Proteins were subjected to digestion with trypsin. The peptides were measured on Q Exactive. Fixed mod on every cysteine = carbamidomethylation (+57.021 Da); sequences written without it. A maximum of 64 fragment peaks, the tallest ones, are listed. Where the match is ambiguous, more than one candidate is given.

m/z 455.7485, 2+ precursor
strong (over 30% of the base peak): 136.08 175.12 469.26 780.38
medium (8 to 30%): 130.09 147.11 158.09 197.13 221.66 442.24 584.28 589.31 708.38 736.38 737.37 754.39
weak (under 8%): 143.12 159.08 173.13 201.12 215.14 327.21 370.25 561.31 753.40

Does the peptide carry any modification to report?
Yes, the peptide is modified: deamidation on N4.

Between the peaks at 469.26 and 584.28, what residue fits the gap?
A residue mass of 115.03, that of asparagine (N) with deamidation, matches the observed gap of 115.02.

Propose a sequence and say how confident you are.
IGRN[Deamidated]FFR (high, 98%)

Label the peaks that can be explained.
175.12 = y1 | 780.38 = y6-NH3 | 469.26 = y3 | 442.24 = b4 | 158.09 = y1-NH3 | 708.38 = a6 | 584.28 = y4 | 589.31 = b5 | 736.38 = b6 | 143.12 = a2 | 327.21 = b3 | 561.31 = a5

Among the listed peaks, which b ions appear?
b3, b4, b5 and b6.

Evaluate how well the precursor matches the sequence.
Theoretical m/z 455.7483; mass error +0.4 ppm.

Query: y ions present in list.
y1, y3 and y4.

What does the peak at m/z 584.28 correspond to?
Assignment for m/z 584.28: y4, i.e. the last 4 residues (NFFR), charge 1+.